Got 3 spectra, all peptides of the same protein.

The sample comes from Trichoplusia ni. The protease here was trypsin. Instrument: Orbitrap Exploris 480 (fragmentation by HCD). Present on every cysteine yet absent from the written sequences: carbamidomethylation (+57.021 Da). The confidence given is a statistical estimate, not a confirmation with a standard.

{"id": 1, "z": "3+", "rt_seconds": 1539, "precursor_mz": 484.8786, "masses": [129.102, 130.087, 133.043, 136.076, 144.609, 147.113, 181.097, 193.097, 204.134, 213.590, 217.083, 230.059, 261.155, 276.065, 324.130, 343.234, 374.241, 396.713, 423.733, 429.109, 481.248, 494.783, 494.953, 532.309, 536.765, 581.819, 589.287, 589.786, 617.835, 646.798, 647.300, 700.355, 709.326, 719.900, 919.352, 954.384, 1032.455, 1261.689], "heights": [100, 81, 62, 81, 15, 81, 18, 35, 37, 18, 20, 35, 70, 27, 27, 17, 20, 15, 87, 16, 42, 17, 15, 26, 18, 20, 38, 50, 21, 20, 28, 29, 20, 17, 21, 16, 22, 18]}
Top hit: CDSEDCRGVIGGK (prob. 99%)
Interpreted peaks: 129.102: y1-H2O, 130.087: y1-NH3, 133.043: a1, 147.113: y1, 204.134: y2, 217.083: int(SE), 261.155: y3, 276.065: b2, 374.241: y4, 423.733: y8^2, 481.248: y9^2, 536.765: y10-H2O^2, 589.287: y11^2, 589.786: y11^2 isotope, 646.798: y12^2, 647.300: y12^2 isotope

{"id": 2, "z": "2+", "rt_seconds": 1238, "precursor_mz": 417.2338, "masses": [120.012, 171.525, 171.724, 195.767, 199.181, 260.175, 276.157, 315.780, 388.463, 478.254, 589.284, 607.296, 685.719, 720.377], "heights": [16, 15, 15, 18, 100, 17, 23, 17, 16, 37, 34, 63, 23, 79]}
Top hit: IIETTEK (prob. 99%)
Interpreted peaks: 199.181: a2, 276.157: y2, 478.254: y4, 589.284: y5-H2O, 607.296: y5, 720.377: y6

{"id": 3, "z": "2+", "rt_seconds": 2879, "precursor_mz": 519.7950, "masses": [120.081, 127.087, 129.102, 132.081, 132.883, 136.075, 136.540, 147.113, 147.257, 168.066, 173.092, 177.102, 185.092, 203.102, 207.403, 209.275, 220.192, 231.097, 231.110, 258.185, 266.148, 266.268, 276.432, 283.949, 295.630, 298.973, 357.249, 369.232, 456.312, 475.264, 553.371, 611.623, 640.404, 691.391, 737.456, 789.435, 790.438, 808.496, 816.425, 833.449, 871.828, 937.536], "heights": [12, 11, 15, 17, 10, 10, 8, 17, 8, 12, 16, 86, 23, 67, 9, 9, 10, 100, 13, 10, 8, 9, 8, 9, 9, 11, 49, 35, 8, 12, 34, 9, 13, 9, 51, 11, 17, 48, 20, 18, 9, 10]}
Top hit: TEAPSPVPLK (prob. 99%)
Interpreted peaks: 129.102: y1-H2O, 147.113: y1, 185.092: int(PS), 203.102: a2, 231.097: b2, 357.249: y3, 369.232: y7^2, 553.371: y5, 640.404: y6, 737.456: y7, 808.496: y8, 937.536: y9

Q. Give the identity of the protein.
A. Histone-lysine N-methyltransferase ash1 (LOC113503482, A0A7E5WKR1).